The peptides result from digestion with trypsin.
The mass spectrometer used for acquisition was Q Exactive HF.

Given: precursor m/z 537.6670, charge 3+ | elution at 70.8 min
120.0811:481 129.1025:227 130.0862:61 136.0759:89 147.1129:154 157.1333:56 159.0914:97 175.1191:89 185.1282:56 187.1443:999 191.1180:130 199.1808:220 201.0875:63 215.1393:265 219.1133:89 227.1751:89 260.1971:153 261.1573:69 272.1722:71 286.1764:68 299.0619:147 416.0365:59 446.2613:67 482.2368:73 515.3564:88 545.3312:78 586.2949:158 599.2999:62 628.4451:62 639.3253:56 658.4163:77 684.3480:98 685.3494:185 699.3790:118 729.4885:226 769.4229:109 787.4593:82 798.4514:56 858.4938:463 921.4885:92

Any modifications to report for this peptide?
Nope.

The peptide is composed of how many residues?
Residue count: 15.

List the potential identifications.
ILKGNNEITLAALLK - 0.99

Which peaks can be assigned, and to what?
y1	147.1129
y2	260.1971
y3(2+)	187.1443
y5	515.3564
y6	628.4451
y7	729.4885
b2	227.1751
b7	769.4229
y1-18	129.1025
y1-17	130.0862
a2	199.1808
Apparently also in the isolation window: TIAEIVADIK (2+), giving b2 215.1393, b3 286.1764, y4 446.2613, y5 545.3312, y6 658.4163, y7 787.4593, y8 858.4938